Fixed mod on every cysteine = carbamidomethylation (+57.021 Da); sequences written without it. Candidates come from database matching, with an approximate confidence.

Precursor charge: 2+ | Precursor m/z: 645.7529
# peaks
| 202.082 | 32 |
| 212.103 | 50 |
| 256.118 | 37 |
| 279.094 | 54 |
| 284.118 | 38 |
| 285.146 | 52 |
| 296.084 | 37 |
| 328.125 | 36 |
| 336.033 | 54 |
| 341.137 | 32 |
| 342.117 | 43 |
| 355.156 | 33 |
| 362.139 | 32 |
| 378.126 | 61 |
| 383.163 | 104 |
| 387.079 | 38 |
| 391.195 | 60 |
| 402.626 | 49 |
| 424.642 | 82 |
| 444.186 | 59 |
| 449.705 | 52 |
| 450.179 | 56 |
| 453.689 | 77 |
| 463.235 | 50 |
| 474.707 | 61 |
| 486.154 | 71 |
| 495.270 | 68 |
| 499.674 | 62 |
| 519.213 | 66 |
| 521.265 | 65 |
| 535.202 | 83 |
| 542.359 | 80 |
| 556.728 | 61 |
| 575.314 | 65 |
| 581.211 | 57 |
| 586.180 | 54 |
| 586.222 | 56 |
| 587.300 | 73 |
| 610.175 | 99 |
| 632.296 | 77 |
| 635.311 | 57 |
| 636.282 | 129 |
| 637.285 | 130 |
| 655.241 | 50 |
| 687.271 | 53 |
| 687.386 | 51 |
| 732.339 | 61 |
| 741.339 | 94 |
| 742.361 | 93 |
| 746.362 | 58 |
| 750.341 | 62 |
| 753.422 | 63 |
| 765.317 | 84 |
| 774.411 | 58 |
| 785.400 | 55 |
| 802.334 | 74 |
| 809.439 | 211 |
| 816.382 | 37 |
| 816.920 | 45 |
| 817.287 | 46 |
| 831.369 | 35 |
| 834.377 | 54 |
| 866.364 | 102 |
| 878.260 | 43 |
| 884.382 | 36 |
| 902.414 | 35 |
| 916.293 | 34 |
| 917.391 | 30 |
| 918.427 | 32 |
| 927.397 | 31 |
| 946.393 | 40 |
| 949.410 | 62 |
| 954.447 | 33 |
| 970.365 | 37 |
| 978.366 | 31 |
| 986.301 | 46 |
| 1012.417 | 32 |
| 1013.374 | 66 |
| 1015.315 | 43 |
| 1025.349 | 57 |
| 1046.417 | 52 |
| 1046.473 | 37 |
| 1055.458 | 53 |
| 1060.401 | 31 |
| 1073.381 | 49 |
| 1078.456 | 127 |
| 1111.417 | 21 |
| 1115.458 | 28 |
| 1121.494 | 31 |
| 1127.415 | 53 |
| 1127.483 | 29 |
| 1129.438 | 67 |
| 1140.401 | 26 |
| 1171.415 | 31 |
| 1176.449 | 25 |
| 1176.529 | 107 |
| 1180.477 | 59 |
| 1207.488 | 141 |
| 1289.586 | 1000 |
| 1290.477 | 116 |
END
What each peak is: y4 521.265, y5 +N 635.311, y6 +D 750.341, y8 +M[+15.9949]D 1012.417, y9 +D 1127.415, b2 +YD 279.094, y6-H2O 732.339, b8-H2O 1025.349, precursor 1290.477
Top candidate: YDM[+15.9949]DDNSWTK [0.90]
Molecular formula: C54H75N13O22S
Protein match: Calicin (Ccin, Q8CDE2)
Protein positions: 348-357

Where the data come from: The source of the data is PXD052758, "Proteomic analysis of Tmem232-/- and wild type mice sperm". Taxon: Mus musculus. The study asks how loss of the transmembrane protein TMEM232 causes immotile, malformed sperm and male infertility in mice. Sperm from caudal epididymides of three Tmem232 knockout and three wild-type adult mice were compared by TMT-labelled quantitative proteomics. The sample: material: sperm from caudal epididymis; time: 8 weeks old; multiplexed genotypes: Tmem232 knockout and wild type. Protease used: trypsin. Measurements were performed with timsTOF Pro as the instrument. Fragments with a clear isotope pattern were recalculated as singly charged ions.